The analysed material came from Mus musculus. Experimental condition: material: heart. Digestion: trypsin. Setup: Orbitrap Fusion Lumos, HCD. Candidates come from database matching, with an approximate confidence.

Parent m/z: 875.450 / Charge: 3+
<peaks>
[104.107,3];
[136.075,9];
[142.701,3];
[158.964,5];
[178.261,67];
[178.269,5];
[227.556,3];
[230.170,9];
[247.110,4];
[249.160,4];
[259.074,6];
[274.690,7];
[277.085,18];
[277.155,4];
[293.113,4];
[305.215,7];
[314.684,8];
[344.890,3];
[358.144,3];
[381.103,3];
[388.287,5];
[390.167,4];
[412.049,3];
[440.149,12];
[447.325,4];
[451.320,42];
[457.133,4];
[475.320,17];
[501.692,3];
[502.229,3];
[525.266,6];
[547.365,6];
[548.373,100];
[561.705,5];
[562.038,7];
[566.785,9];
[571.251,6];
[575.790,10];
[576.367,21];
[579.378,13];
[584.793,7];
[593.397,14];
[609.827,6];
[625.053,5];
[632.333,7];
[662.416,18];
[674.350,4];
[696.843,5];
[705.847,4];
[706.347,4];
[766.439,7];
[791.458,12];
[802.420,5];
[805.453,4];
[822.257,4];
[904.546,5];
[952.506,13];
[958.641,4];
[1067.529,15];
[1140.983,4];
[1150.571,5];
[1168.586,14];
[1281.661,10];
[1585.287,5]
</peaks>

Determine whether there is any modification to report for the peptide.
Yes (a TMTpro tag on the N-terminus, oxidation to kynurenine on W4, oxidation on M10 and a TMTpro tag on K17).

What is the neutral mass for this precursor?
That works out to 2623.328 Da: (m/z − 1.00728) × 3.

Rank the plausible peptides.
1) [TMTpro]-GITW[Trp->Kynurenin]GEDTLM[Oxidation]EYLENPK[TMTpro]	0.90

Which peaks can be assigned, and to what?
immonium Y (136.075), internal YL-CO (249.160), internal M[Oxidation]E-H2O (259.074), y2^2 (274.690), internal M[Oxidation]E (277.085), internal YL (277.155), internal EY (293.113), cleaved tag (305.215), internal LM[Oxidation]E (390.167), internal M[Oxidation]EY (440.149), a2 (447.325), y1 (451.320), b2 (475.320), y2 (548.373), b3 (576.367), y3 (662.416), b4 (766.439), y4 (791.458), b5-H2O (805.453), y5 (904.546), b6 (952.506), b7 (1067.529), b8-H2O (1150.571), b8 (1168.586), b9 (1281.661)

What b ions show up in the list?
b2, b3, b4, b6, b7, b8 and b9.